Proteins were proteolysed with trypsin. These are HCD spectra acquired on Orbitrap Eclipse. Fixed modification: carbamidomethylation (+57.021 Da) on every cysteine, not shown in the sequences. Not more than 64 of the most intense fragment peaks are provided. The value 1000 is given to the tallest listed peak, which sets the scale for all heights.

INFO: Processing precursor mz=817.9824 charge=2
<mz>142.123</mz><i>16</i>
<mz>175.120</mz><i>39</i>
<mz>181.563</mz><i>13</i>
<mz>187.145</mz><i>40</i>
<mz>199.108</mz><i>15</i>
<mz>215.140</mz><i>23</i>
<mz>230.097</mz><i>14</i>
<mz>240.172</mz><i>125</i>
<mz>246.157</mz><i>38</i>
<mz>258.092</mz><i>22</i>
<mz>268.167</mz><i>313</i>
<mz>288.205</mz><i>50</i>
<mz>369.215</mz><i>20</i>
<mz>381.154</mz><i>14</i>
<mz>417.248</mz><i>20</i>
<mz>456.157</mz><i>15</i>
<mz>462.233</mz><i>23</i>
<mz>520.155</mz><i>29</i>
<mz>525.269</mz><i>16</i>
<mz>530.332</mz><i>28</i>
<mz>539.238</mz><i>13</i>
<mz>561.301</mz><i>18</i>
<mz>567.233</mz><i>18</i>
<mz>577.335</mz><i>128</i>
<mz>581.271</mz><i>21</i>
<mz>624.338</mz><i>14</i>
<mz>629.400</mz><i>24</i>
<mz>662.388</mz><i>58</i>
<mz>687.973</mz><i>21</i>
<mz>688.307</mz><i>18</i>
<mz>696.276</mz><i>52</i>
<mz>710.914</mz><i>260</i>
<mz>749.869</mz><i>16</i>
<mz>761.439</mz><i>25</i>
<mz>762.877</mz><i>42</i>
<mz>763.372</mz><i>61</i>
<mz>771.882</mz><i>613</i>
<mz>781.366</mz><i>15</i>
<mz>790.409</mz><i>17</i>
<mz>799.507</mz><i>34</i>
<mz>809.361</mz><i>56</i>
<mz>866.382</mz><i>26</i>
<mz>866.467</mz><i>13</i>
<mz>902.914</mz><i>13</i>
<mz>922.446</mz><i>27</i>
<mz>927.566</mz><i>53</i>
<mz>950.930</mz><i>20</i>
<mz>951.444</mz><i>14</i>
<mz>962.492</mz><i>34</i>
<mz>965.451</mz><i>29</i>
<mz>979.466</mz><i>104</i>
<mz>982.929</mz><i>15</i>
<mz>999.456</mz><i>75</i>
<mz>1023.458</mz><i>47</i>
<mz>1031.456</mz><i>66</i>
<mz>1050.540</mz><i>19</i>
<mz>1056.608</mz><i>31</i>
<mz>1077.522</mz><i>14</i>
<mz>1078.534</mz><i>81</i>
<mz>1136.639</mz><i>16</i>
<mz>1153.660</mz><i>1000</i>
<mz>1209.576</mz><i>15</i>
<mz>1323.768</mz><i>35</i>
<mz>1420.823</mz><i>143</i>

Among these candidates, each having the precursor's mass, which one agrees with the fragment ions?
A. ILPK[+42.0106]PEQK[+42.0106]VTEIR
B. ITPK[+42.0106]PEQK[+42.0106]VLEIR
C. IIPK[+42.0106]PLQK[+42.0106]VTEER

The answer is B, ITPK[+42.0106]PEQK[+42.0106]VLEIR.

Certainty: 90%
Peak labels:
* 175.12 = y1
* 288.21 = y2
* 417.25 = y3
* 530.33 = y4
* 629.40 = y5
* 799.51 = y6
* 927.57 = y7
* 1056.61 = y8
* 1153.66 = y9
* 577.34 = y9^2+
* 1323.77 = y10
* 662.39 = y10^2+
* 1420.82 = y11
* 710.91 = y11^2+
* 761.44 = y12^2+
* 215.14 = b2
* 1136.64 = y9-NH3
* 187.15 = a2
* 199.11 = int TP
* 240.17 = int PK[+42.0106]-CO
* 268.17 = int PK[+42.0106]
* 369.22 = int TPK[+42.0106]
* 525.27 = int K[+42.0106]PEQ
* 624.34 = int PEQK[+42.0106]V